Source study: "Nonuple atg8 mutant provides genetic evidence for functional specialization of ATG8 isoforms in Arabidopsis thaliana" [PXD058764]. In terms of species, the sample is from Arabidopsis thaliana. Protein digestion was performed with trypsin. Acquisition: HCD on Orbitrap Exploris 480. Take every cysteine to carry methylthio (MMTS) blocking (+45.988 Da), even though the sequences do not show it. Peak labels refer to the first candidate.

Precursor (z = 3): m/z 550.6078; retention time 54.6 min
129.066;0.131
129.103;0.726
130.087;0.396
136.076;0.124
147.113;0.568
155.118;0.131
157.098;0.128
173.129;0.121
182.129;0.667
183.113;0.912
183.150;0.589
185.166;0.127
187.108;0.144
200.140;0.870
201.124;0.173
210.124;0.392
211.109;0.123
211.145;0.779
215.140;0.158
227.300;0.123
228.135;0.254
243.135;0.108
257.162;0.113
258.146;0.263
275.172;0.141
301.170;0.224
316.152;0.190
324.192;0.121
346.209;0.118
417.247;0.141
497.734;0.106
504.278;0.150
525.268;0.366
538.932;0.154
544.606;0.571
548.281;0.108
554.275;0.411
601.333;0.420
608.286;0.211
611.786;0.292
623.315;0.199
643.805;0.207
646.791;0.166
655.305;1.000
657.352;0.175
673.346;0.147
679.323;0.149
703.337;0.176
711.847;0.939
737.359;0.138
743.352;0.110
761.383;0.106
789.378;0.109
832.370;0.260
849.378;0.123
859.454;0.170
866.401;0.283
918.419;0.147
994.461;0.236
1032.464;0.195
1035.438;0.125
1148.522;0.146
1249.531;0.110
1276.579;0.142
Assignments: 129.103 (y(1)-18); 130.087 (y(1)-17); 147.113 (y(1)); 173.129 (LS-28 internal); 183.113 (LS-18 internal); 200.140 (a(2)); 201.124 (LS internal); 210.124 (b(2)-18); 211.109 (b(2)-17); 228.135 (b(2)); 257.162 (y(2)-18); 258.146 (y(2)-17); 275.172 (y(2)); 301.170 (y(6)^2); 316.152 (LSD internal); 324.192 (b(3)-17); 346.209 (y(3)); 417.247 (y(4)); 497.734 (y(9)^2); 504.278 (y(5)); 525.268 (b(5)-18); 544.606 (precursor-18^3); 554.275 (y(10)^2); 601.333 (y(6)); 611.786 (y(11)^2); 646.791 (y(12)-17^2); 655.305 (y(12)^2); 703.337 (y(13)-17^2); 711.847 (y(13)^2); 761.383 (y(14)^2); 849.378 (y(8)-17); 866.401 (y(8)); 918.419 (b(8)-17); 994.461 (y(9)); 1032.464 (b(9)-17)
Possible sequences:
- QVLSDLQENPSAAQK with a sodium ion in place of a proton (+21.982 Da) (unlocalised)	probable